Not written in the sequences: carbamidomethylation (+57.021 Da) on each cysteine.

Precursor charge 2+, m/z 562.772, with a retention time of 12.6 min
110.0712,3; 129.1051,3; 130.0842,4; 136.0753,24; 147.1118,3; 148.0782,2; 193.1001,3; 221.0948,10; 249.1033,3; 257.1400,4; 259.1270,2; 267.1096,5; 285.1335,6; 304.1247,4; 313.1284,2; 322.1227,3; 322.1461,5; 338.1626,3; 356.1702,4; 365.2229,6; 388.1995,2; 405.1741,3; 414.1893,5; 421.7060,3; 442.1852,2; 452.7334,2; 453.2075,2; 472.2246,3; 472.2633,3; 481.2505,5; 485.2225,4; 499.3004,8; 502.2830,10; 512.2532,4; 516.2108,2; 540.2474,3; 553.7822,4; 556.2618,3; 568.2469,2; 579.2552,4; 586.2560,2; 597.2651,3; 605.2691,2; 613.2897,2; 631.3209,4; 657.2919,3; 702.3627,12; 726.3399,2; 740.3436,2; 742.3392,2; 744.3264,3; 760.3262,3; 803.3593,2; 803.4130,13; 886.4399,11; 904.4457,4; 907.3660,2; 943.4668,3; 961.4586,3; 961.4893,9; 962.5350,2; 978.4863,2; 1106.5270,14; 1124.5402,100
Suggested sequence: YGTTAEHFAK 0.99
PTMs: none
Formula: C51H73N13O16
Share of listed intensity explained: 64%
Cleavages seen: 8 of 9
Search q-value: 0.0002
Residues the ladder does not order: F8-A9
Annotated peaks:
* 110.0712 = immonium H
* 130.0842 = y1-17
* 136.0753 = immonium Y
* 147.1118 = y1
* 193.1001 = a2
* 221.0948 = b2
* 304.1247 = b3-18
* 322.1461 = b3
* 365.2229 = y3
* 405.1741 = b4-18
* 452.7334 = y8^2+
* 481.2505 = y9^2+
* 502.2830 = y4
* 553.7822 = parent-18^2+
* 605.2691 = b6-18
* 631.3209 = y5
* 702.3627 = y6
* 760.3262 = b7
* 803.4130 = y7
* 886.4399 = y8-18
* 904.4457 = y8
* 943.4668 = y9-18
* 961.4586 = y9
* 1124.5402 = parent

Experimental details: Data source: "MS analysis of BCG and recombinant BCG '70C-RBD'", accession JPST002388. The sample: organism: Mycobacterium bovis BCG; medium: Sauton medium; extract: SDS-PAGE gel band, in-gel trypsin digest. Protease for the digest: trypsin. The experiment used TripleTOF 5600 as its mass spectrometer.